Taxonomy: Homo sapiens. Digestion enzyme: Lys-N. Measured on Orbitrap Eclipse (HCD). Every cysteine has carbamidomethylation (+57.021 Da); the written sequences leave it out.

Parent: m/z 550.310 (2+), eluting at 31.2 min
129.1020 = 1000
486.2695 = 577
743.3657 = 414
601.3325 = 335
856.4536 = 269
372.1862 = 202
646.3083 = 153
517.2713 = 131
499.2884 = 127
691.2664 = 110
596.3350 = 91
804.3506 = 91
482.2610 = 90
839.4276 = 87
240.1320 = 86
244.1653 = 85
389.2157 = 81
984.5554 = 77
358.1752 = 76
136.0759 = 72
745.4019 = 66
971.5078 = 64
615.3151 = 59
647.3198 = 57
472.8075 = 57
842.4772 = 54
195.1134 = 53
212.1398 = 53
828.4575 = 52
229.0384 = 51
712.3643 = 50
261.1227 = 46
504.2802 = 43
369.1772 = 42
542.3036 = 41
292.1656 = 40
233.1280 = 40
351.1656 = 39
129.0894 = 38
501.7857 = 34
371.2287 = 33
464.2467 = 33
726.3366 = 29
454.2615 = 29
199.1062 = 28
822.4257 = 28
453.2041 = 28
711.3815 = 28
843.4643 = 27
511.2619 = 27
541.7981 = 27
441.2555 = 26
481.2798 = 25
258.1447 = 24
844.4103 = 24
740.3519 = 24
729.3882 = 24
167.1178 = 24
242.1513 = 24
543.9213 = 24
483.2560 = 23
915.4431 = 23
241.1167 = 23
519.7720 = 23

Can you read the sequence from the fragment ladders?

For the precursor at m/z 550.310 in charge state 2+, the neutral mass is 1098.605 Da.

In the y series, reading runs from the C-terminus and begins at water plus a proton (19.018):
y2 244.1653: +225.1475 = a gap that may be K + P (this step gives no order)
y4 504.2802: +260.1149 = a gap that may be L/I + M(+15.99), or P + Y (this step gives no order)
y5 601.3325: +97.0523 = P
y6 729.3882: +128.0557 = Q
y7 842.4772: +113.0890 = L/I
y8 971.5078: +129.0306 = E
What remains between the final y ion and the whole peptide (MH+)? 128.10 = K

Beginning at a proton (1.007), read the b ions from the N-terminus:
b2 258.1447: +257.1374 = a gap that may be E + K, or R + T (this step gives no order)
b3 371.2287: +113.0840 = L/I
b4 499.2884: +128.0597 = Q
b5 596.3350: +97.0466 = P
b7 856.4536: +260.1186 = a gap that may be L/I + M(+15.99), or P + Y (this step gives no order)
b8 984.5554: +128.1018 = K
Final b -> MH+ less water: 97.05 = P

What the steps support is KELQP<gap 260.1186>KP; they leave the rest open. I and L are not distinguished.

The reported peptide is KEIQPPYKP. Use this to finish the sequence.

260.1186 Da is PY, whose residues add up to 260.116.
Total: 1098.607 Da calculated, 1098.605 Da from the precursor.

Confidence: confident
Fragment matches:
| m/z | ion |
|---|---|
| 136.0759 | Y immonium |
| 240.1320 | b(2)-18 |
| 241.1167 | b(2)-17 |
| 244.1653 | y(2) |
| 258.1447 | b(2) |
| 358.1752 | int. PPY |
| 371.2287 | b(3) |
| 481.2798 | b(4)-18 |
| 482.2610 | b(4)-17 |
| 486.2695 | y(8)^2 |
| 499.2884 | b(4) |
| 504.2802 | y(4) |
| 541.7981 | prec-17^2 |
| 596.3350 | b(5) |
| 601.3325 | y(5) |
| 712.3643 | y(6)-17 |
| 729.3882 | y(6) |
| 828.4575 | a(7) |
| 839.4276 | b(7)-17 |
| 842.4772 | y(7) |
| 856.4536 | b(7) |
| 971.5078 | y(8) |
| 984.5554 | b(8) |
Looks chimeric with: KM[+15.9949]NEDGLTPEQRVD/3 at m/z 549.92, with y(3) 389.2157, y(4) 517.2713, b(6) 691.2664, y(6) 743.3657, b(7) 804.3506, y(7) 844.4103